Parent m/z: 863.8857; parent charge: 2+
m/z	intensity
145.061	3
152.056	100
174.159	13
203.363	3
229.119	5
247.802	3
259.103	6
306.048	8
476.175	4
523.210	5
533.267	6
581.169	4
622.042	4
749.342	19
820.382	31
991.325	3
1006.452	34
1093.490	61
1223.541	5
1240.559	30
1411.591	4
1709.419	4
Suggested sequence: LDSGNFSWASEQT(fo)TR [40%]; alternatively LDSGNFSWASEQTT(fo)R [40%]; alternatively anything else [20%]
Protein match: Small ribosomal subunit protein eS8 (rps-8, P48156); Position in protein: 60-74; Organism: Caenorhabditis elegans
Ion assignments, taking the likeliest candidate:
- 533.267: y4
- 749.342: y6
- 820.382: y7
- 1006.452: y8
- 1093.490: y9
- 1240.559: y10
- 229.119: b2
- 1223.541: y10-NH3
- 145.061: int(SG)
- 259.103: int(SGN)

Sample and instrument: This sample is of Caenorhabditis elegans origin. Experimental condition: material: whole worm lysate, RNA bait pulldown; time: gravid adult; medium: NGM plates with E. coli HB101. The digesting enzyme was trypsin. Analysis was carried out on Q Exactive. Fragments with a clear isotope pattern were recalculated as singly charged ions.